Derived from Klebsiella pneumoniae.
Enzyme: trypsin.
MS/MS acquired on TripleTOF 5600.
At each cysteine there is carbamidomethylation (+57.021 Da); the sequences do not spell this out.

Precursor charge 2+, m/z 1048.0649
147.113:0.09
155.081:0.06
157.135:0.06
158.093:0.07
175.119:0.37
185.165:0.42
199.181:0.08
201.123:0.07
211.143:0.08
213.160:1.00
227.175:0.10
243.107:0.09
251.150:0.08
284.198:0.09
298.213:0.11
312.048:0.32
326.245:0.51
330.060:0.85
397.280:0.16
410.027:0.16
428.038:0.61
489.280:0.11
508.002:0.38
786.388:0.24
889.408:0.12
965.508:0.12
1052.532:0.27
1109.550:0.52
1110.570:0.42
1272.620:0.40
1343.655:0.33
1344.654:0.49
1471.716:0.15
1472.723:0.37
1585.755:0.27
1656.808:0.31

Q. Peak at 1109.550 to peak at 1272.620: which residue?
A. They sit 163.070 apart, and that matches tyrosine (Y) (residue mass 163.063).

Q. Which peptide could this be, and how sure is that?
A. IVIIANGAAYGSESLFNSLR
Confidence: 99%

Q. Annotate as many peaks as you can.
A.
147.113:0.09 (unassigned)
155.081:0.06 (unassigned)
157.135:0.06 (unassigned)
158.093:0.07 (y1-NH3)
175.119:0.37 (y1)
185.165:0.42 (a2)
199.181:0.08 (int(II-CO))
201.123:0.07 (int(SL))
211.143:0.08 (unassigned)
213.160:1.00 (b2)
227.175:0.10 (int(II))
243.107:0.09 (int(ANG))
251.150:0.08 (unassigned)
284.198:0.09 (unassigned)
298.213:0.11 (int(IIA))
312.048:0.32 (unassigned)
326.245:0.51 (b3)
330.060:0.85 (unassigned)
397.280:0.16 (int(VIIA))
410.027:0.16 (unassigned)
428.038:0.61 (unassigned)
489.280:0.11 (y4)
508.002:0.38 (unassigned)
786.388:0.24 (unassigned)
889.408:0.12 (unassigned)
965.508:0.12 (y8)
1052.532:0.27 (y9)
1109.550:0.52 (y10)
1110.570:0.42 (unassigned)
1272.620:0.40 (y11)
1343.655:0.33 (y12)
1344.654:0.49 (y12 isotope)
1471.716:0.15 (y14)
1472.723:0.37 (unassigned)
1585.755:0.27 (y15)
1656.808:0.31 (y16)